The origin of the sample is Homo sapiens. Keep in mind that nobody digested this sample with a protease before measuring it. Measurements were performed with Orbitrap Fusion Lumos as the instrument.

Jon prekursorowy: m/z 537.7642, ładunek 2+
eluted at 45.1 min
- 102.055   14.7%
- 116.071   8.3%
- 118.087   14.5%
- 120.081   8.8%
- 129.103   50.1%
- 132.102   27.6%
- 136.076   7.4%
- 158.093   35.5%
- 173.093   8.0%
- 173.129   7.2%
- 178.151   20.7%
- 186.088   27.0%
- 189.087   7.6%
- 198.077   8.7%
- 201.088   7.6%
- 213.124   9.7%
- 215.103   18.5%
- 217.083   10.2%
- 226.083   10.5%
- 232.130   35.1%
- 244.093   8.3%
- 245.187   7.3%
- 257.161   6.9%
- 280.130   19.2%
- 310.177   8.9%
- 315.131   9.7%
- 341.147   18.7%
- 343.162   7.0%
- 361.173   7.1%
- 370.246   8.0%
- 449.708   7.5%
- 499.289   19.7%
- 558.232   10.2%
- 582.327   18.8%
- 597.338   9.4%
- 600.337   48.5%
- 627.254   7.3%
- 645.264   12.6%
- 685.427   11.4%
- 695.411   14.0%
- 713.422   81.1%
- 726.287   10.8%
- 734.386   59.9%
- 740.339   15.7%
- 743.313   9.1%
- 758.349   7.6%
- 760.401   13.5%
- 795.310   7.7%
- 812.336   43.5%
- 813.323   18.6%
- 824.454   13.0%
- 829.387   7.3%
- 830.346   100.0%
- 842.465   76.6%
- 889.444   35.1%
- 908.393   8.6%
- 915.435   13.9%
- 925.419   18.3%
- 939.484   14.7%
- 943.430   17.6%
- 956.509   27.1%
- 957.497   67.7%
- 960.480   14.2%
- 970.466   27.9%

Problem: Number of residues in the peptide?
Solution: 9 residues long.

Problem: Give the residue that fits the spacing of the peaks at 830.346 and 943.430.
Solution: The gap equals 113.084 and corresponds to leucine or isoleucine (L/I), which has a residue mass of 113.084.

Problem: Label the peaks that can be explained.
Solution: 132.102 [y1 +L], 245.187 [y2 +I], 597.338 [y5 +HQS], 760.401 [y6 +Y], 889.444 [y7 +E], 960.480 [y8 +A], 186.088 [b2 +NA], 315.131 [b3 +E], 743.313 [b6 +YHQ], 830.346 [b7 +S], 943.430 [b8 +I], 726.287 [b6-NH3], 812.336 [b7-H2O], 813.323 [b7-NH3], 925.419 [b8-H2O], 158.093 [a2], 915.435 [a8], 558.232 [internal EYHQ], 102.055 [imm E], 136.076 [imm Y]

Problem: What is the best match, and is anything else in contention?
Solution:
- NAEYHQSIL: 99%

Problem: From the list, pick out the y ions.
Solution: y1, y2, y5, y6, y7 and y8.

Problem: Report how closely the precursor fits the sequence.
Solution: That is an error of -0.3 ppm, since the calculated m/z is 537.7644.